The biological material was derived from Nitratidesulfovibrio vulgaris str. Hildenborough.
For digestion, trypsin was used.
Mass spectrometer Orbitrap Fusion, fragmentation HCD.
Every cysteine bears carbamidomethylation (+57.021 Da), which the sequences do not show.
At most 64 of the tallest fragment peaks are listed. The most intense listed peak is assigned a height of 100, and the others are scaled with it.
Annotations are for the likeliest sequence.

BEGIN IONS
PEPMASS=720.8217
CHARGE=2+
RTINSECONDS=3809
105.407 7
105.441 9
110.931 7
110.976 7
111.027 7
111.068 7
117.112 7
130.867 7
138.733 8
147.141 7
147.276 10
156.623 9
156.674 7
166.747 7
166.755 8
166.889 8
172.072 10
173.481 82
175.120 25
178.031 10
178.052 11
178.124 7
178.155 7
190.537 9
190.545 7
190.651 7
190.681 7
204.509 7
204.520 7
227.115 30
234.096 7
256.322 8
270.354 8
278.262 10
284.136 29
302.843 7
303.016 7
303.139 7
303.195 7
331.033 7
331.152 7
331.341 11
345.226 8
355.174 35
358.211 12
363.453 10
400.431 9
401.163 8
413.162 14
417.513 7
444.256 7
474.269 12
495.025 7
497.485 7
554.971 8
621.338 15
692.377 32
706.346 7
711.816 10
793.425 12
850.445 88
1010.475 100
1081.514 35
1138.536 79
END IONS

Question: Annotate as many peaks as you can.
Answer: 172.072 (b3); 175.120 (y1); 345.226 (y3); 413.162 (b6-H2O); 474.269 (y4); 621.338 (y5); 692.377 (y6); 711.816 (precursor-H2O^2+); 793.425 (y7); 850.445 (y8); 1010.475 (y9); 1081.514 (y10); 1138.536 (y11)

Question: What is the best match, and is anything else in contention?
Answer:
  GGGMGACGTAFEAVR, probability 99%

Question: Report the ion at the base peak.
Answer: m/z 1010.475: y9, the last 9 residues (CGTAFEAVR), charge 1+.

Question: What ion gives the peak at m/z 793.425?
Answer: m/z 793.425 is assigned as y7, that is, the last 7 residues (TAFEAVR), charge 1+.